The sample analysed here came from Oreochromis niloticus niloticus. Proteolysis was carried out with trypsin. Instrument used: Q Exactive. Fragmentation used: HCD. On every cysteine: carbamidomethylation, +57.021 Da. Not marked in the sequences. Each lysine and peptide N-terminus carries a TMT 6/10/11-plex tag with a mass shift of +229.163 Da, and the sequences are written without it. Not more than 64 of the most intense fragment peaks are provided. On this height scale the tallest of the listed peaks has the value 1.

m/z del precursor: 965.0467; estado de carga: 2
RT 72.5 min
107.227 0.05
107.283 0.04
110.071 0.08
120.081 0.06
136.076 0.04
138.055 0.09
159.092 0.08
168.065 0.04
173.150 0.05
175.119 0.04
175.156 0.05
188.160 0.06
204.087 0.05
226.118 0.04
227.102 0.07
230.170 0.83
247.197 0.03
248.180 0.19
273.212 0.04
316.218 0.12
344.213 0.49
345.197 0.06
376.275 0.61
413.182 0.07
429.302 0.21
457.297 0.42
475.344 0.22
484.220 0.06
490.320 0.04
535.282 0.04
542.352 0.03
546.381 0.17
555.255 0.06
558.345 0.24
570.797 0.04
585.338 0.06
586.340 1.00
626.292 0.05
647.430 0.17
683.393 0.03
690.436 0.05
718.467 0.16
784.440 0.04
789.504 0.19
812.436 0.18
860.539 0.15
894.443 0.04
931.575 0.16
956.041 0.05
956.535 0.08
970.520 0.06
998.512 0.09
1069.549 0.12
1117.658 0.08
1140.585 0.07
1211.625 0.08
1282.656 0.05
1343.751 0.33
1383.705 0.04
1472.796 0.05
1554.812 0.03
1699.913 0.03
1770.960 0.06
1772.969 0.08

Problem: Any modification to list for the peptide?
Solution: No modifications to list.

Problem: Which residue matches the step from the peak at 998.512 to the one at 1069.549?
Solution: The gap comes to 71.037. The residue that fits is alanine (A), residue mass 71.037.

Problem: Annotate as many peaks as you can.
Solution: 376.275 y1 +K; 475.344 y2 +V; 546.381 y3 +A; 647.430 y4 +T; 718.467 y5 +A; 789.504 y6 +A; 860.539 y7 +A; 931.575 y8 +A; 1117.658 y9 +W; 1343.751 y11 +PE; 1472.796 y12 +E; 344.213 b1 +N; 457.297 b2 +L; 586.340 b3 +E; 683.393 b4 +P; 812.436 b5 +E; 998.512 b6 +W; 1069.549 b7 +A; 1140.585 b8 +A; 1211.625 b9 +A; 1282.656 b10 +A; 1383.705 b11 +T; 784.440 y13-H2O(2+); 316.218 a1; 429.302 a2; 558.345 a3; 970.520 a6; 956.041 prec-H2O(2+); 956.535 prec-NH3(2+); 227.102 internal EP; 413.182 internal PEW; 484.220 internal PEWA; 555.255 internal PEWAA; 626.292 internal PEWAAA; 159.092 immonium W; 230.170 tag ion

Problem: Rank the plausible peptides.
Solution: NLEPEWAAAATAVK [very strong, 99%]

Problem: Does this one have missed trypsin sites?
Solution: Missed cleavages: none.